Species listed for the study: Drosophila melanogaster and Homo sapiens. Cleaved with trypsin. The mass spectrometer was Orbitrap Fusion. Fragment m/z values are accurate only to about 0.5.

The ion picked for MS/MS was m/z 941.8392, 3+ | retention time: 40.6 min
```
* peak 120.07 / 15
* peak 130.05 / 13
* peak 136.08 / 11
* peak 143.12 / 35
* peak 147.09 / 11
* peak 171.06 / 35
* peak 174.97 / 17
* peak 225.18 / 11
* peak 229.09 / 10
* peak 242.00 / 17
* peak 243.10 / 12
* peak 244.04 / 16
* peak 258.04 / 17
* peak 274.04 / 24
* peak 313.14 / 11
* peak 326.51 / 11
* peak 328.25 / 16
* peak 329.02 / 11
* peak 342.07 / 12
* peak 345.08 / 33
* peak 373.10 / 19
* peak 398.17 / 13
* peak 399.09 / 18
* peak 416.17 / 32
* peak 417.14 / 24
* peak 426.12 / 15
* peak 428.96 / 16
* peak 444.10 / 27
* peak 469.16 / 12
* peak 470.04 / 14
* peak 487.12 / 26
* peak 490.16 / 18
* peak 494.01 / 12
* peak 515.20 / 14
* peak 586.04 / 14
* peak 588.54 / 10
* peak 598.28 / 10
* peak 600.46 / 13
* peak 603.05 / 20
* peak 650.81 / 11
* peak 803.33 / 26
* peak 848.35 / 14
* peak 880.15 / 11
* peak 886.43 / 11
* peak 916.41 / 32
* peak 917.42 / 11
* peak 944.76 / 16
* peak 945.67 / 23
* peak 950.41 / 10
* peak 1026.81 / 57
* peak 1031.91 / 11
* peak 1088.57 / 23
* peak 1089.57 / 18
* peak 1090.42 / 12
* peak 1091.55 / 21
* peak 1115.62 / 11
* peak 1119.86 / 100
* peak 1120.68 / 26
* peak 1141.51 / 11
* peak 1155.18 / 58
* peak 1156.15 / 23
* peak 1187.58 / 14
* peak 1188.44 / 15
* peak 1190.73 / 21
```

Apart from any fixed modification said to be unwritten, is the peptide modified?
No, none to report.

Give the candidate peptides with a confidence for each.
1. AVSDAAAGEYSSAIETLVTAISLIKQSK, 99%

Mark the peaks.
136.08 = immonium Y, 143.12 = a2, 147.09 = y1, 171.06 = b2, 258.04 = b3, 345.08 = y3-NH3 or a4, 373.10 = b4, 426.12 = b5-H2O, 444.10 = b5, 487.12 = a6, 490.16 = y4, 515.20 = b6, 650.81 = y12^2, 803.33 = y7, 916.41 = y8, 917.42 = y8 iso1, 1026.81 = y19^2, 1088.57 = y10, 1089.57 = y10 iso1, 1119.86 = y21^2, 1155.18 = y22^2, 1187.58 = y11, 1190.73 = y23^2

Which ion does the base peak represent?
For m/z 1119.86, the assignment is y21^2: the last 21 residues (GEYSSAIETLVTAISLIKQSK), charge 2+.

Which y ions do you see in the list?
y1, y4, y7, y8, y10, y11, y12, y19, y21, y22 and y23.